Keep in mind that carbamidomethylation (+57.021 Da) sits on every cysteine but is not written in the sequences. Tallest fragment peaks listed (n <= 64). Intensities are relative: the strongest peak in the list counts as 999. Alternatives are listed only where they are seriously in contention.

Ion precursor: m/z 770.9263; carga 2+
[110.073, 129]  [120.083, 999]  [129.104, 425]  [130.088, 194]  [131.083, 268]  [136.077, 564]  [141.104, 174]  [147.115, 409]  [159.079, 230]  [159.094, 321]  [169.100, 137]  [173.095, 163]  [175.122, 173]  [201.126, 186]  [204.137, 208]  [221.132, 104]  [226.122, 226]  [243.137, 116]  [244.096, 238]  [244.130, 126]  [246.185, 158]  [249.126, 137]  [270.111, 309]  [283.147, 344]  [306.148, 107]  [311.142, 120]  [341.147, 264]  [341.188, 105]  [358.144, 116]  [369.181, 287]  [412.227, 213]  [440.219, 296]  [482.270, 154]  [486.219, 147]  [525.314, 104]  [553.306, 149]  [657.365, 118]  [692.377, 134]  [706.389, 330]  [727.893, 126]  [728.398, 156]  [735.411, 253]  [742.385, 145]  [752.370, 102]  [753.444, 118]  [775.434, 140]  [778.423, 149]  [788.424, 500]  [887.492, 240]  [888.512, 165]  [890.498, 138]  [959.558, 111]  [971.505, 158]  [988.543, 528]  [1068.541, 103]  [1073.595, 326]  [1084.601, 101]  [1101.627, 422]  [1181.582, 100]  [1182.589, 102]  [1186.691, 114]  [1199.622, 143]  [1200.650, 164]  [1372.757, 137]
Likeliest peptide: APGDVLTVGEEVQVK
Estimated confidence: 0.99
Modifications: none | Monoisotopic mass: 1539.8144 Da | Mass error: +15.3 ppm | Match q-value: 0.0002 | From protein: 30S ribosomal protein S1 (rpsA, A0AAW9K3U8) | Protein positions: 239-253 | Protein's organism: Carnobacterium maltaromaticum | Order taken from the database: A1-P2, G9-E11, V12-Q13
Fragment annotation: 129.104 y1-H2O; 130.088 y1-NH3; 141.104 a2; 147.115 y1; 169.100 b2; 226.122 b3; 246.185 y2; 270.111 internal-PGD; 341.147 b4; 369.181 internal-PGDV; 412.227 a5; 440.219 b5; 482.270 internal-PGDVL; 525.314 a6; 553.306 b6; 735.411 b8-H2O; 788.424 y7; 887.492 y8; 988.543 y9; 1068.541 b11; 1084.601 y10-NH3; 1101.627 y10; 1372.757 y13

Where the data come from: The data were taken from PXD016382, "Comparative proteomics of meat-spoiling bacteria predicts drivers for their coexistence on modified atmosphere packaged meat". Sample details: material: bacterial cells; medium: meat simulation medium; time: exponential growth phase. Digest: trypsin. Peptides were fragmented with HCD and the spectra were recorded on Q Exactive HF-X.